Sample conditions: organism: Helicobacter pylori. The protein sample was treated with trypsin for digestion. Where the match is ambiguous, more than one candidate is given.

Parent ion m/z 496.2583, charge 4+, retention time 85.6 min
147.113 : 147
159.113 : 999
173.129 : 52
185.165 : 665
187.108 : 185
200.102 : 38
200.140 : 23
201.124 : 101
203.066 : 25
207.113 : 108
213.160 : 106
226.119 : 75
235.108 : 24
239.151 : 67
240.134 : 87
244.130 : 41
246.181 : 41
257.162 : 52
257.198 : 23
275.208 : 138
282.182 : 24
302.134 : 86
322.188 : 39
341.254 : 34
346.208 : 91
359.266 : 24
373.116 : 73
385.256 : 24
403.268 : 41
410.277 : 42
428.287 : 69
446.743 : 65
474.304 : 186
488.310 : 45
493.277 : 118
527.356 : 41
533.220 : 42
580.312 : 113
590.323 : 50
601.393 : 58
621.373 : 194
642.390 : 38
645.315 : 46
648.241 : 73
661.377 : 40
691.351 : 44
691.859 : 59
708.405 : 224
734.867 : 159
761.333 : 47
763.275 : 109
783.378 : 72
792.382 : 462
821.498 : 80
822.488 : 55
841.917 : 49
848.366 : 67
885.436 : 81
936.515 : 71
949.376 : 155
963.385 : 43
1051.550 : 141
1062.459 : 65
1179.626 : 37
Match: VISVDSSDKDDLSFAQKK, probability 0.99
Calculated mass: 1981.0004 Da | Precursor error: +1.9 ppm | Backbone bonds with an ion: 14 of 17 | Protein match: Neuraminyllactose-binding hemagglutinin (F7218_04580, A0A1Q4MYX9) | Protein positions: 98-115 | Measured neutral mass: 1981.004 Da | Order taken from the database: V1-I2, S7-D8, D11-L12
Annotated peaks: 159.113 [int(SV-CO)] | 185.165 [a2] | 792.382 [y14^2] | 708.405 [y6] | 621.373 [y5] | 474.304 [y4] | 187.108 [int(SV)] | 734.867 [y13^2] | 147.113 [y1] | 1051.550 [y9] | 275.208 [y2] | 207.113 [int(SF-CO)] | 213.160 [b2] | 201.124 [int(IS)] | 302.134 [int(SVD)] | 885.436 [y16^2] | 783.378 [y14-H2O^2] | 936.515 [y8] | 691.859 [y12^2+i] | 173.129 [int(IS-CO)] | 257.162 [int(QK)] | 590.323 [y10^2] | 841.917 [y15^2] | 691.351 [y12^2] | 403.268 [y3] | 244.130 [int(DK)] | 200.102 [int(AQ)] | 203.066 [int(DS)] | 385.256 [y3-H2O] | 235.108 [int(SF)] | 282.182 [b3-H2O] | 257.198 [y2-H2O]